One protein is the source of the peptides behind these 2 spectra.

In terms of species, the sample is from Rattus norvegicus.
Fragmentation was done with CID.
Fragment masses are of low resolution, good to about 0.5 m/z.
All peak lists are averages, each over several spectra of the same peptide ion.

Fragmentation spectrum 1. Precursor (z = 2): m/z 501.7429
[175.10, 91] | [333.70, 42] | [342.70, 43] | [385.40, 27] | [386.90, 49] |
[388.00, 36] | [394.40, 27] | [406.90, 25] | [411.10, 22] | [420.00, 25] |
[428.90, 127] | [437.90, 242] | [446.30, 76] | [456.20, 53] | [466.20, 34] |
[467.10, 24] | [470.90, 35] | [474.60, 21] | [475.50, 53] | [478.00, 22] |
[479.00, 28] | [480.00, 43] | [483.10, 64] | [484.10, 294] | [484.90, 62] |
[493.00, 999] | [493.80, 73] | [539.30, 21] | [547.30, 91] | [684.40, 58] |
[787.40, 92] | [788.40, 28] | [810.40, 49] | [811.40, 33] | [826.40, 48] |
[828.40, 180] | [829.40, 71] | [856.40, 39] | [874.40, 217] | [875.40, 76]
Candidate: KSCHTGVDR (99%)
Peak labels:
| m/z | ion |
|---|---|
| 175.10 | y1 |
| 342.70 | y6++ |
| 394.40 | y7++ |
| 428.90 | y8-H2O++ |
| 437.90 | y8++ |
| 446.30 | y4 |
| 456.20 | b4 |
| 493.00 | precursor-H2O++ |
| 539.30 | b5-H2O |
| 547.30 | y5 |
| 684.40 | y6 |
| 787.40 | y7 |
| 788.40 | y7 iso1 |
| 810.40 | b8-H2O |
| 828.40 | b8 |
| 829.40 | b8 iso1 |
| 856.40 | y8-H2O |
| 874.40 | y8 |
| 875.40 | y8 iso1 |

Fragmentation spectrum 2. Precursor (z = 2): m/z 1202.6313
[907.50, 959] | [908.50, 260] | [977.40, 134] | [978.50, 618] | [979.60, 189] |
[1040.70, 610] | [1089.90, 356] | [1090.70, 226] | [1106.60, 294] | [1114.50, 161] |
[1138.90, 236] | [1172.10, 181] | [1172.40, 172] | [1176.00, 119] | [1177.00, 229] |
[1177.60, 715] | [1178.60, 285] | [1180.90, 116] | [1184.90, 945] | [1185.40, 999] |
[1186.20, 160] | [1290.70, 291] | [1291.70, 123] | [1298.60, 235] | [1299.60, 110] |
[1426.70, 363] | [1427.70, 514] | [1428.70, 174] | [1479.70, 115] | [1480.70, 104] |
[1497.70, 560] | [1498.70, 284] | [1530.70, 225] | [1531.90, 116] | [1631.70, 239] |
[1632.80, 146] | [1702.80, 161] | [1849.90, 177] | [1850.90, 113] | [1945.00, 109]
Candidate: KPVTEFATCHLAQAPNHVVVSR (99%)
Peak labels:
| m/z | ion |
|---|---|
| 907.50 | y8 |
| 908.50 | y8 iso1 |
| 977.40 | b9 |
| 978.50 | y9 |
| 979.60 | y9 iso1 |
| 1040.70 | y19++ |
| 1089.90 | y20++ |
| 1106.60 | y10 |
| 1114.50 | b10 |
| 1177.60 | y11 |
| 1178.60 | y11 iso1 |
| 1290.70 | y12 |
| 1291.70 | y12 iso1 |
| 1298.60 | b12 |
| 1299.60 | b12 iso1 |
| 1426.70 | b13 |
| 1427.70 | y13 |
| 1428.70 | y13 iso1 |
| 1479.70 | b14-H2O |
| 1497.70 | b14 |
| 1498.70 | b14 iso1 |
| 1530.70 | y14 |
| 1631.70 | y15 |
| 1632.80 | y15 iso1 |
| 1702.80 | y16 |
| 1849.90 | y17 |
| 1850.90 | y17 iso1 |
| 1945.00 | b18 |

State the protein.
Serotransferrin (Tf, P12346).

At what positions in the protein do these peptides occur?
KSCHTGVDR (469-477), KPVTEFATCHLAQAPNHVVVSR (588-609).

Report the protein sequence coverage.
They account for 31 of the protein's 698 residues (4%).